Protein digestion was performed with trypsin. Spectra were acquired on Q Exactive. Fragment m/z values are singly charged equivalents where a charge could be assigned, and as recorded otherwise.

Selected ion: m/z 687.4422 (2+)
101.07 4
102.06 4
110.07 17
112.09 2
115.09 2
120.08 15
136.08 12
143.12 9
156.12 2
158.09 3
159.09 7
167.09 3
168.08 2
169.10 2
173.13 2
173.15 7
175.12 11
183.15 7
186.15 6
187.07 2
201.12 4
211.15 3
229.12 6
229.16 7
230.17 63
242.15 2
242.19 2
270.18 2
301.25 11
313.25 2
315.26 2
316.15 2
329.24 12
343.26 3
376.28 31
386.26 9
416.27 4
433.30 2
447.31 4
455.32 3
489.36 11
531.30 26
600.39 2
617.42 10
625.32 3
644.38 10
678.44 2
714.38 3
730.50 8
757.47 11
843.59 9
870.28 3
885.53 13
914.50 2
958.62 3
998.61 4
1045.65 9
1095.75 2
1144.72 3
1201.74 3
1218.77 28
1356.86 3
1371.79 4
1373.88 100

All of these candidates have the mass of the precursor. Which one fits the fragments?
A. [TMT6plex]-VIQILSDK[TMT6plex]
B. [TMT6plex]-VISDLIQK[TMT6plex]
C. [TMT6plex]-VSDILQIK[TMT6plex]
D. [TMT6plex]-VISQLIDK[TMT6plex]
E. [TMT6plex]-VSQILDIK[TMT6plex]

C, peptide [TMT6plex]-VSDILQIK[TMT6plex]. b and y ions matched: 4 for A, 8 for B, 14 for C, 4 for D and 8 for E.

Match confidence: 99%
Peaks accounted for: 376.28 y(1); 489.36 y(2); 617.42 y(3); 730.50 y(4); 843.59 y(5); 958.62 y(6); 1045.65 y(7); 329.24 b(1); 416.27 b(2); 531.30 b(3); 644.38 b(4); 757.47 b(5); 885.53 b(6); 998.61 b(7); 600.39 y(3)-17; 301.25 a(1); 678.44 p-18^2; 1373.88 p; 316.15 SDI internal; 101.07 imm(Q); 230.17 cleaved tag